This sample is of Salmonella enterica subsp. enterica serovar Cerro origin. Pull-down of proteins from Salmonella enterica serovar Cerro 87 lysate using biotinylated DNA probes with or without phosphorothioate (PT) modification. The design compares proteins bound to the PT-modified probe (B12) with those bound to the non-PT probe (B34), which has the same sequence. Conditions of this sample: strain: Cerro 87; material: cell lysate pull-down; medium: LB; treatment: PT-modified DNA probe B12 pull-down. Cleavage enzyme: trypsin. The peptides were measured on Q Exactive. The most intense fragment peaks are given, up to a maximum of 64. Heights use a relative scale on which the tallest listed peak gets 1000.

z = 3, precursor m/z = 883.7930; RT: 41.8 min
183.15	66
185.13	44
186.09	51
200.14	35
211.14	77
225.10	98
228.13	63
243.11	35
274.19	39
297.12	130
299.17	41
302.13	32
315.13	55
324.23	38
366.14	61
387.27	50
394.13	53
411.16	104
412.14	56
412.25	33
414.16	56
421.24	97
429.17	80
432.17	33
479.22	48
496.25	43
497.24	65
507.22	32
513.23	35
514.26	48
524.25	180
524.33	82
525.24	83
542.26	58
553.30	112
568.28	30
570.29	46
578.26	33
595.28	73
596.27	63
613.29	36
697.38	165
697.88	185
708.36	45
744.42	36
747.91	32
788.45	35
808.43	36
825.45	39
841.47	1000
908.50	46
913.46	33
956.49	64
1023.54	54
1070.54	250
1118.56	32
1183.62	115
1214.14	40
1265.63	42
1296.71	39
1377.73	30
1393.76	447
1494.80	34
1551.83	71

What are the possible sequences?
1. EGQNIALVSDAGTPLINDPGYHLVR (99%)

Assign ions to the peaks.
274.19: y2
387.27: y3
524.33: y4
744.42: y6
841.47: y7
421.24: y7 2+
956.49: y8
1070.54: y9
1183.62: y10
1296.71: y11
1393.76: y12
697.38: y12 2+
1494.80: y13
747.91: y13 2+
1551.83: y14
315.13: b3
429.17: b4
542.26: b5
613.29: b6
825.45: b8
297.12: b3-H2O
411.16: b4-H2O
412.14: b4-NH3
524.25: b5-H2O
595.28: b6-H2O
596.27: b6-NH3
708.36: b7-H2O
808.43: b8-NH3
514.26: a5
183.15: internal PL-CO
185.13: internal IA
186.09: internal GQ
200.14: internal NI-CO
211.14: internal PL
228.13: internal NI
243.11: internal QN
299.17: internal NIA
302.13: internal VSD
324.23: internal PLI
412.25: internal NIAL
553.30: internal PLIND
697.88: y12 2+ iso1